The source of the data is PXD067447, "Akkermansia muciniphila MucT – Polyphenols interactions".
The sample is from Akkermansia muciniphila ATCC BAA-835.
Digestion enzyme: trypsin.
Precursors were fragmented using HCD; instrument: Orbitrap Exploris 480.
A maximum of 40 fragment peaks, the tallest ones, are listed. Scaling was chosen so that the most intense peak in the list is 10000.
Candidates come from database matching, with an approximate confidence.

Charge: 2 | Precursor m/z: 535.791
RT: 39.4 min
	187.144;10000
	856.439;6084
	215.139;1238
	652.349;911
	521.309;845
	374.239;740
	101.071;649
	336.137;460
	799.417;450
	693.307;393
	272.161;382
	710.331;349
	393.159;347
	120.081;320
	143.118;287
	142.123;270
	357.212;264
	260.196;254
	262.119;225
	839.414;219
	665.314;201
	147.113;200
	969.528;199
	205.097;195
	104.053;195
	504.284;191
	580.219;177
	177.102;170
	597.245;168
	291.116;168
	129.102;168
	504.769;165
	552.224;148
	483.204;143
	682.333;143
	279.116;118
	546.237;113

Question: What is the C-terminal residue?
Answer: It is lysine (K).

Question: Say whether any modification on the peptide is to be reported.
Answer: The answer is no.

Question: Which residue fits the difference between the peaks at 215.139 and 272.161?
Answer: Observed difference: 57.022. Matching residue: glycine (G). Residue mass: 57.021.

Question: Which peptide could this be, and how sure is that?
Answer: TIGFMFNLK
Assignment confidence: 99%

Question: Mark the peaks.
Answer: imm(M) 104.05 | imm(F) 120.08 | y1-H2O 129.10 | y1 147.11 | GF-CO internal 177.10 | a2 187.14 | GF internal 205.10 | b2 215.14 | y2 260.20 | FN internal 262.12 | b3 272.16 | FM internal 279.12 | GFM internal 336.14 | y3-NH3 357.21 | y3 374.24 | MFN internal 393.16 | GFMF internal 483.20 | y4-NH3 504.28 | y4 521.31 | y5 652.35 | y6 799.42 | y7-NH3 839.41 | y7 856.44 | y8 969.53

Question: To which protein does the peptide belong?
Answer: ATP-dependent Clp protease proteolytic subunit (clpP, B2UQZ2), residues 152 to 160.